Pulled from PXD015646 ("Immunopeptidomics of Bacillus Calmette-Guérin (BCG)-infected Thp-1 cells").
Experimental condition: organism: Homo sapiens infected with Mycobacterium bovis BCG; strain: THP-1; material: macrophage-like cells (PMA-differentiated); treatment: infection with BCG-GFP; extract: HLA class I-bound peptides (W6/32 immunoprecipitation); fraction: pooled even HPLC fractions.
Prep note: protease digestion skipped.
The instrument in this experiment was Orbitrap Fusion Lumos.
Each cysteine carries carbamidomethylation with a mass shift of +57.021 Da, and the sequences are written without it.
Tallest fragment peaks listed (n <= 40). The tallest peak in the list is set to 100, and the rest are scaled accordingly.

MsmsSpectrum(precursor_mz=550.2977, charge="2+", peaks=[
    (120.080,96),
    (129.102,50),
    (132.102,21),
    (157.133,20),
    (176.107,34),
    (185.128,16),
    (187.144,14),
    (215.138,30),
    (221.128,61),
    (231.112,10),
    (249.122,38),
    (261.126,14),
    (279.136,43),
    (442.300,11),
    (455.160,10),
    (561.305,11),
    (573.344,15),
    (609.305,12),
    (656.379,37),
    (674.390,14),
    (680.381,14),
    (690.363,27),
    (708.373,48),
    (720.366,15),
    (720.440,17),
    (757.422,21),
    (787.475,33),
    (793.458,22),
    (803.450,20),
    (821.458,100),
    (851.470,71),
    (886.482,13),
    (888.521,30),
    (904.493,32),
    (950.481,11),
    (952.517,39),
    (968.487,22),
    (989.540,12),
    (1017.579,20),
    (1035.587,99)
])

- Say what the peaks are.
  132.102: y1 | 279.136: y2 | 851.470: y7 | 952.517: y8 | 249.122: b2 | 609.305: b5 | 708.373: b6 | 821.458: b7 | 968.487: b8 | 215.138: y2-CH4SO | 261.126: y2-H2O | 787.475: y7-CH4SO | 888.521: y8-CH4SO | 231.112: b2-H2O | 690.363: b6-H2O | 803.450: b7-H2O | 904.493: b8-CH4SO | 950.481: b8-H2O | 221.128: a2 | 680.381: a6 | 793.458: a7 | 442.300: int. KTVL | 120.080: F immonium

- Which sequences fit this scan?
  FTMKTVLM(ox)L (99%)

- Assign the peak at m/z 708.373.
  That's b6 at m/z 708.373, in other words the first 6 residues (FTMKTV), charge 1+.

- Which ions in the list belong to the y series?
  y1, y2, y7 and y8.

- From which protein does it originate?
  Casein kinase I isoform alpha-like (CSNK1A1L, Q8N752, Homo sapiens), residues 108 to 116; number of other genes with the same peptide: 1.